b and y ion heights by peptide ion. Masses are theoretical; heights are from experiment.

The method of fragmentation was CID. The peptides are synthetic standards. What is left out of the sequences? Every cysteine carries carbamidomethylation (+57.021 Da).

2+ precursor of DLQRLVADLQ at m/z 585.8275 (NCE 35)
229.118[6] "b2";
260.160[8] "y2";
313.685[5] "b5++";
357.177[9] "b3";
363.219[4] "b6++";
375.187[11] "y3";
398.737[5] "b7++";
407.743[2] "y7++";
446.225[22] "y4";
456.251[27] "b8++";
471.772[21] "y8++";
513.278[100] "b4";
528.314[44] "y9++";
545.293[10] "y5";
626.362[10] "b5";
658.377[2] "y6";
725.430[35] "b6";
796.468[16] "b7";
814.478[5] "y7";
911.495[11] "b8";
1024.579[6] "b9";
1055.621[6] "y9"

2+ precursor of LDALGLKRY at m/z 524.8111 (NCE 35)
182.081[1] "y1";
229.118[14] "b2";
300.155[21] "b3";
318.695[6] "y5++";
338.182[7] "y2";
375.237[10] "y6++";
410.756[100] "y7++";
413.239[3] "b4";
434.274[10] "b8++";
466.277[11] "y3";
468.269[18] "y8++";
470.261[3] "b5";
579.361[8] "y4";
583.345[2] "b6";
636.383[53] "y5";
749.467[10] "y6";
820.504[7] "y7";
867.541[2] "b8";
935.531[2] "y8"

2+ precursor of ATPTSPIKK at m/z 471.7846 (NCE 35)
173.092[3] "b2";
385.742[100] "y7++";
436.266[2] "y8++";
572.377[2] "y5";
770.477[14] "y7"

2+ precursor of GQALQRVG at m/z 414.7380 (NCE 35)
175.108[7] "y2";
186.087[51] "b2";
257.124[39] "b3";
322.198[5] "y6++";
327.688[4] "b6++";
331.209[26] "y3";
370.208[31] "b4";
377.222[76] "b7++";
386.227[4] "y7++";
459.267[47] "y4";
498.267[10] "b5";
572.352[50] "y5";
643.389[100] "y6";
654.368[17] "b6"

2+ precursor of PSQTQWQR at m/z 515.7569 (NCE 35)
175.119[24] "y1";
185.092[10] "b2";
303.178[32] "y2";
309.161[2] "y4++";
313.151[18] "b3";
359.685[12] "y5++";
414.198[34] "b4";
423.714[12] "y6++";
467.230[13] "y7++";
489.257[87] "y3";
542.257[17] "b5";
617.315[48] "y4";
718.363[100] "y5";
728.336[12] "b6";
846.422[69] "y6";
856.395[18] "b7";
933.454[56] "y7"

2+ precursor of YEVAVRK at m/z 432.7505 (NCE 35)
147.113[2] "y1";
286.698[9] "y5++";
293.113[61] "b2";
303.214[5] "y2";
351.219[8] "y6++";
359.698[2] "b6++";
392.182[10] "b3";
402.282[13] "y3";
463.219[3] "b4";
473.319[46] "y4";
572.388[100] "y5";
701.430[7] "y6";
718.388[7] "b6"

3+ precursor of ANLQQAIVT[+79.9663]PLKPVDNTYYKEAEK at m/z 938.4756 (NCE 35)
276.155[2] "y2";
299.171[9] "b3";
347.193[4] "y3";
384.200[2] "y6++";
427.230[5] "b4";
476.235[6] "y4";
516.256[3] "y8++";
555.289[9] "b5";
573.277[16] "y9++";
604.330[7] "y5";
626.326[14] "b6";
630.791[11] "y10++";
679.366[4] "b12++";
680.325[3] "y11++";
728.851[72] "y12++";
739.410[14] "b7";
767.393[13] "y6";
777.426[4] "b14++";
792.899[16] "y13++";
834.940[4] "b15++";
838.478[15] "b8";
849.441[8] "y14++";
891.961[10] "b16++";
897.967[100] "y15++";
930.457[11] "y7";
988.474[37] "y16++";
1019.492[4] "b9";
1031.504[4] "y8";
1038.008[45] "y17++";
1094.551[64] "y18++";
1116.545[2] "b10";
1130.069[13] "y19++";
1145.547[44] "y9";
1194.098[9] "y20++";
1229.629[5] "b11";
1234.117[6] "b21++";
1258.128[1] "y21++";
1260.574[11] "y10";
1269.636[4] "b22++";
1334.157[5] "b23++";
1357.724[13] "b12";
1359.643[6] "y11";
1456.695[31] "y12";
1553.845[2] "b14";
1584.790[4] "y13";
1668.872[2] "b15"

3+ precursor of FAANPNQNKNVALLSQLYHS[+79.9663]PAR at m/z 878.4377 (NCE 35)
290.150[3] "b3";
324.137[3] "y5++";
343.209[26] "y3";
404.193[11] "b4";
405.668[6] "y6++";
462.210[3] "y7++";
493.246[2] "b9++";
501.246[5] "b5";
510.207[12] "y4";
526.240[6] "y8++";
550.268[11] "b10++";
569.756[15] "y9++";
599.802[8] "b11++";
615.289[6] "b6";
626.298[12] "y10++";
635.320[9] "b12++";
647.266[14] "y5";
682.840[11] "y11++";
691.862[23] "b13++";
718.358[11] "y12++";
743.347[22] "b7";
748.404[15] "b14++";
767.893[17] "y13++";
791.920[17] "b15++";
810.329[38] "y6";
824.914[38] "y14++";
855.950[22] "b16++";
857.390[91] "b8";
888.961[5] "y15++";
912.492[11] "b17++";
923.414[15] "y7";
945.983[9] "y16++";
985.485[9] "b9";
994.023[8] "b18++";
1010.012[8] "y17++";
1051.472[9] "y8";
1062.553[31] "b19++";
1067.034[85] "y18++";
1099.528[8] "b10";
1115.560[100] "y19++";
1138.504[22] "y9";
1146.052[11] "b20++";
1172.582[9] "y20++";
1194.578[12] "b21++";
1198.596[9] "b11";
1208.100[6] "y21++";
1230.097[6] "b22++";
1243.619[5] "y22++";
1251.588[8] "y10";
1269.633[8] "b12";
1364.672[5] "y11";
1382.718[9] "b13";
1435.709[3] "y12";
1495.802[5] "b14";
1582.834[5] "b15"

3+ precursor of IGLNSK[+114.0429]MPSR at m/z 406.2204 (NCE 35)
171.113[5] "b2";
175.119[2] "y1";
180.106[8] "y3++";
245.626[4] "y4++";
262.151[4] "y2";
284.197[2] "b3";
359.204[100] "y3";
364.208[9] "b6++";
366.695[5] "y5++";
398.240[10] "b4";
429.729[11] "b7++";
467.232[8] "y7++";
478.255[2] "b8++";
485.272[7] "b5";
490.244[37] "y4";
523.774[10] "y8++";
552.285[30] "y9++";
727.410[4] "b6";
858.450[4] "b7"

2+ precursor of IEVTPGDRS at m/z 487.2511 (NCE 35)
243.134[70] "b2";
262.151[1] "y2";
266.130[6] "y5++";
342.202[24] "b3";
366.188[3] "y7++";
430.709[4] "y8++";
434.199[7] "y4";
443.250[39] "b4";
531.252[94] "y5";
540.303[1] "b5";
632.300[57] "y6";
731.368[100] "y7";
860.411[4] "y8"

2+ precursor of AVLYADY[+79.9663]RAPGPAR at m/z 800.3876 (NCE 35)
284.197[7] "b3";
343.209[13] "y3";
362.714[2] "y7++";
400.230[9] "y4";
447.260[6] "b4";
484.229[100] "y8++";
497.283[88] "y5";
516.731[2] "b8++";
518.297[4] "b5";
541.743[8] "y9++";
552.250[2] "b9++";
568.320[30] "y6";
577.261[11] "y10++";
600.776[4] "b10++";
629.287[10] "b11++";
633.324[15] "b6";
658.793[54] "y11++";
677.813[12] "b12++";
713.332[8] "b13++";
715.335[72] "y12++";
724.421[10] "y7";
764.869[23] "y13++";
876.354[3] "b7";
967.451[90] "y8";
1032.455[26] "b8";
1082.478[21] "y9";
1103.492[73] "b9";
1153.515[26] "y10";
1200.545[6] "b10";
1257.566[26] "b11";
1316.578[9] "y11";
1354.619[1] "b12";
1425.656[18] "b13";
1429.662[2] "y12"